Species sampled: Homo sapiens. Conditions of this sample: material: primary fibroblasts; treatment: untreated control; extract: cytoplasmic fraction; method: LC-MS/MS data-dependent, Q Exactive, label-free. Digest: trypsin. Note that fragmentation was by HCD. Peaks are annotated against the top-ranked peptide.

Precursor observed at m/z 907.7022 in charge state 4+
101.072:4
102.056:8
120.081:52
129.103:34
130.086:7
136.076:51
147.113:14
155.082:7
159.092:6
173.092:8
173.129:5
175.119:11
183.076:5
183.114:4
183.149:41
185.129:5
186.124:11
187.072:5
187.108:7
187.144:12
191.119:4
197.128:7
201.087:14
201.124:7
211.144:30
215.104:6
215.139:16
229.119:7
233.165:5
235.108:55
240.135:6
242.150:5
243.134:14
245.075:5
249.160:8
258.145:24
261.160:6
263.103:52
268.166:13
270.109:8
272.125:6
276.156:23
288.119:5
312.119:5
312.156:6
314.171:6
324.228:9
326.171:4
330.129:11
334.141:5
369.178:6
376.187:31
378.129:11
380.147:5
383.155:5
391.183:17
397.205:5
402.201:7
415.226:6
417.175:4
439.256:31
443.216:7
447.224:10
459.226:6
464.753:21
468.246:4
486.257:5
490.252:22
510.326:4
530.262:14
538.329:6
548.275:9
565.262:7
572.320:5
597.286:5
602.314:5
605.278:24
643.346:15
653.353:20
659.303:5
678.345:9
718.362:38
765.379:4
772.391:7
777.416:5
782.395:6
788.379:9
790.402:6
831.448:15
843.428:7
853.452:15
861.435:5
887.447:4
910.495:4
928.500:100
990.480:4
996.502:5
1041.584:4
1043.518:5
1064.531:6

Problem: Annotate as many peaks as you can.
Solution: y1 +K 147.113, y2 +E 276.156, y3 +D 391.183, y4 +V 490.252, y5 +D 605.278, y6 +L 718.362, y7 +L 831.448, y8 +P 928.500, y8^2 464.753, y9 +I 1041.584, b2 +DF 263.103, b3 +I 376.187, b4 +A 447.224, b5 +T 548.275, b7 +LE 790.402, b8 +A 861.435, b9 +E 990.480, y1-H2O 129.103, y1-NH3 130.086, y2-H2O 258.145, y8-H2O 910.495, b5-H2O 530.262, b6-H2O 643.346, b7-H2O 772.391, b8-H2O 843.428, a2 235.108, internal AT-H2O 155.082, internal AT 173.092, internal TV-CO 173.129, internal EA-H2O 183.076, internal TV-H2O 183.114, internal IP-CO 183.149, internal IA 185.129, internal GK 186.124, internal GE 187.072, internal DV-CO 187.108, internal TL-CO 187.144, internal TL-H2O 197.128, internal EA 201.087, internal TV 201.124, internal IP 211.144, internal DV 215.104, internal TL 215.139, internal LD 229.119, internal FI-CO 233.165, internal LE 243.134, internal DE 245.075, internal FI 261.160, internal GET-H2O 270.109, internal AEA 272.125, internal GET 288.119, internal EAE-H2O 312.119, internal LEA 314.171, internal IPL 324.228, internal EAE 330.129, internal AFD 334.141, internal FDD 378.129, internal TDY 380.147, internal GKTD 402.201, internal PLLD 439.256, internal LEAE 443.216, internal PLLDVD 653.353, immonium E 102.056, immonium F 120.081, immonium Y 136.076

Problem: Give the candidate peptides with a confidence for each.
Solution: DFIATLEAEAFDDVVGETVGKTDYIPLLDVDEK
Certainty: 99%